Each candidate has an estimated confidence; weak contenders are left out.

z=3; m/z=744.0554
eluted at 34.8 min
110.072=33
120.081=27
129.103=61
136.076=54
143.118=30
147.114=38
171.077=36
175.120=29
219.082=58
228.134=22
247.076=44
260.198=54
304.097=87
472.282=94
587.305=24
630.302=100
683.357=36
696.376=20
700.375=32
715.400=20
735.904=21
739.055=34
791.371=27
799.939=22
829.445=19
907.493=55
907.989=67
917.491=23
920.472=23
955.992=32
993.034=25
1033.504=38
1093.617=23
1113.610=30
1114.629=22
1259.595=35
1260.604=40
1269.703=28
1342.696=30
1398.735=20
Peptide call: DMGINTSIEGVDAVLKDPDIK, 99%
Mods: none; Elemental formula: C95H160N24O35S; Mass error: +11.0 ppm; Explained intensity: 50%; Bonds covered: 12 of 20; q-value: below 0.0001; From protein: Acetaldehyde dehydrogenase (DEACI_1574, A0A8S0WXF1); Species: Acididesulfobacillus acetoxydans; Precursor neutral mass: 2229.144 Da
Fragment annotation: 129.103 y1-H2O | 147.114 y1 | 219.082 a2 | 228.134 IN internal | 247.076 b2 | 260.198 y2 | 304.097 b3 | 472.282 y4 | 587.305 y5 | 715.400 y6 | 799.939 y15 2+ | 907.493 y17 2+ | 907.989 y17 2+ 13C | 1033.504 b20-H2O 2+ | 1113.610 y10 | 1269.703 y12 | 1398.735 y13

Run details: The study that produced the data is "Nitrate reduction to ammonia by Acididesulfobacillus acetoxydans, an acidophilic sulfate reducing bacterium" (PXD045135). Sample organism: Acididesulfobacillus acetoxydans. The sample: strain: DSM 29876; material: cells; medium: anoxic basal medium with glycerol and yeast extract; time: mid-exponential phase; treatment: nitrate as electron acceptor (20 mM nitrate). Digestion was done with trypsin. Acquisition: HCD on Orbitrap Exploris 480.